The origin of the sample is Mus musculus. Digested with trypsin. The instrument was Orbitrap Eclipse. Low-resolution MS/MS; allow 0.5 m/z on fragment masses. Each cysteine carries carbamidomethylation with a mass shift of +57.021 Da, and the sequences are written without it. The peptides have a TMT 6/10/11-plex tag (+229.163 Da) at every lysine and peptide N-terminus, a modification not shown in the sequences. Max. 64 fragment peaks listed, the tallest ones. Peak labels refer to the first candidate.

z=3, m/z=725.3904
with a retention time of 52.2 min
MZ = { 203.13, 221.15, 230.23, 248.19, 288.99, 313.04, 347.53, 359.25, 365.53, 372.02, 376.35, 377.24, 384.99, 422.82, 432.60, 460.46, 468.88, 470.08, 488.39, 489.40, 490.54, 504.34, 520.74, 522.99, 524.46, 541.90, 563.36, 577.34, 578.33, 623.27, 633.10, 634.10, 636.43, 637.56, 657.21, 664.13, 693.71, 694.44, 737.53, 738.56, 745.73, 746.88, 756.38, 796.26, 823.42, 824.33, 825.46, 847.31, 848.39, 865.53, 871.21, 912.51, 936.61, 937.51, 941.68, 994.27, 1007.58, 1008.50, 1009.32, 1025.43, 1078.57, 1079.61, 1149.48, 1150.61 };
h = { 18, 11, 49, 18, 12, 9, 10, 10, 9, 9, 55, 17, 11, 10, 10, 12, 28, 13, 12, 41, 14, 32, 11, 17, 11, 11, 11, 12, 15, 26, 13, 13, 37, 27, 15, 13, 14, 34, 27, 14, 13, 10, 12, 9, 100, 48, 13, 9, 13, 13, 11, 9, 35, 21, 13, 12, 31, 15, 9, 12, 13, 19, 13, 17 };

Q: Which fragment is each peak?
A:
376.35	y1
489.40	y2
636.43	y3
737.53	y4
865.53	y5
694.44	b4
823.42	b5
936.61	b6
1007.58	b7
504.34	b7^2
1078.57	b8
359.25	y1-NH3
1079.61	y7-NH3
1150.61	y8-NH3
377.24	y1 13C
490.54	y2 13C
738.56	y4 13C
824.33	b5 13C
937.51	b6 13C
1008.50	b7 13C

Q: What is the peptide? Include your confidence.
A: {"YTEAEIAAACQTFLK": "99%"}

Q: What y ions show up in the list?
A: y1, y2, y3, y4 and y5.

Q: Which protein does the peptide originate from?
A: Alpha-ketoglutarate-dependent dioxygenase FTO (Fto, Q8BGW1), residues 127 to 141.

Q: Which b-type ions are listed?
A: b4, b5, b6, b7 and b8.